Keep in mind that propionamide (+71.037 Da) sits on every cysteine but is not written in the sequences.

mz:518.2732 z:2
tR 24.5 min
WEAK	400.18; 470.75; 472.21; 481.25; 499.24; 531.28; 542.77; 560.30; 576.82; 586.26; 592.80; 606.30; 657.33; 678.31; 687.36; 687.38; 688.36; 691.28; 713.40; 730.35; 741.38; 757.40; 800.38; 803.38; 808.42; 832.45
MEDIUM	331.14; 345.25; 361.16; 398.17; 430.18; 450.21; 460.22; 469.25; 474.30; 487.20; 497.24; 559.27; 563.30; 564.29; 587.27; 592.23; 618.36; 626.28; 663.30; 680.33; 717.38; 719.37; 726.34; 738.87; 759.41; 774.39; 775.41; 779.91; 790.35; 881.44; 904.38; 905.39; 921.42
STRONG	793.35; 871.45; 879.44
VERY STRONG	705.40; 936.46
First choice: VGCSCVVVK, probability 0.99
Precursor mass error: +6.3 ppm
Intensity explained: 36%
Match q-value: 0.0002
Cleavage: one end was not made by the enzyme
Ion assignments:
| m/z | ion |
|---|---|
| 331.14 | b3 |
| 345.25 | y3 |
| 460.22 | y8-NH3++ |
| 592.23 | b5 |
| 618.36 | y5 |
| 663.30 | a6 |
| 687.38 | y6-H2O |
| 688.36 | y6-NH3 |
| 691.28 | b6 |
| 705.40 | y6 |
| 790.35 | b7 |
| 879.44 | y7 |
| 936.46 | y8 |

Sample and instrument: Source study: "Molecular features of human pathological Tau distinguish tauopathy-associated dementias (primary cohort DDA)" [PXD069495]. The biological source of the sample is Homo sapiens. Experimental condition: material: cerebral cortex; clinical group: Alzheimer disease; extract: sarkosyl-insoluble fraction. The sample was digested using trypsin. Measurements were performed with timsTOF Pro as the instrument.